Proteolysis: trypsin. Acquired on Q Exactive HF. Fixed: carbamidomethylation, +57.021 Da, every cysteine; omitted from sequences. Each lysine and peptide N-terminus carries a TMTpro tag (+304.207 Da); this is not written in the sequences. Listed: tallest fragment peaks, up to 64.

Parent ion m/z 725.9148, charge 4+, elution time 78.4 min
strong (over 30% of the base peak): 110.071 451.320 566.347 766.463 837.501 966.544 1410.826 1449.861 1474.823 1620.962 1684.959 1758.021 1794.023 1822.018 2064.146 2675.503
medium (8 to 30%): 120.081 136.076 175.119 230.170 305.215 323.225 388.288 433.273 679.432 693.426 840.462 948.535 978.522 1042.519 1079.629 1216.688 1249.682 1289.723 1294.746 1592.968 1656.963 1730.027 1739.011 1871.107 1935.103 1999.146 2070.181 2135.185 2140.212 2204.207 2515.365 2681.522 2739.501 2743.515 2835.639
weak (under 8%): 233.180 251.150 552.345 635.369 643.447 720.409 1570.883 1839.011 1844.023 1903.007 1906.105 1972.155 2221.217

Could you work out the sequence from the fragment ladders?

For precursor m/z 725.9148 and charge 4+: neutral mass 2899.630 Da.

y ladder, starting at 19.018 for water plus a proton, read from the C-terminus:
y1 451.320: +432.302 = K(+304.21)
y2 566.347: +115.027 = D
y3 679.432: +113.085 = L/I
y4 766.463: +87.031 = S
y5 837.501: +71.038 = A
y6 966.544: +129.043 = E
y7 1079.629: +113.085 = L/I
y8 1216.688: +137.059 = H
MH+ - last y ion: 1683.95 = a stretch that the mass alone does not identify

b ladder from the N-terminus, baseline proton = 1.007:
b1 433.273: +432.266 = Q with the terminal +304.21
b3 693.426: +260.153 = a gap that fits F + L/I (order open)
b4 840.462: +147.036 = M(+15.99)
b6 1042.519: +202.057 = a gap that fits D + S (order open)
b7 1474.823: +432.304 = K(+304.21)
b9 1684.959: +210.136 = a gap that fits L/I + P (order open)
b10 1822.018: +137.059 = H
b11 1935.103: +113.085 = L/I
b12 2064.146: +129.043 = E
b13 2135.185: +71.039 = A

Sequence with mass gaps: Q[260.153]M(+15.99)[202.057]K[210.136]HLEASLDK. L = Leu or Ile.

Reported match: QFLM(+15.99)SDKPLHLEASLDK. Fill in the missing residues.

260.153: FL, 260.152 by calculation
202.057: SD, 202.059 by calculation
210.136: PL, 210.137 by calculation
The peptide's calculated mass is 2899.630 Da.

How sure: 99%
Annotation:
mz,ion
110.071,H immonium
1474.823,b7
1410.826,b7-CH4SO
451.320,y1
1822.018,b10
1684.959,b9
566.347,y2
766.463,y4
966.544,y6
1620.962,b9-CH4SO
837.501,y5
1758.021,b10-CH4SO
1794.023,a10
2064.146,b12
693.426,b3
1079.629,y7
679.432,y3
305.215,intact tag
433.273,b1
120.081,F immonium
978.522,b6-CH4SO
1216.688,y8
2135.185,b13
1935.103,b11
2204.207,b14-H2O
1656.963,a9
1042.519,b6
1871.107,b11-CH4SO
948.535,y6-H2O
840.462,b4
251.150,internal LH
552.345,a2
635.369,internal SDK
643.447,internal KPL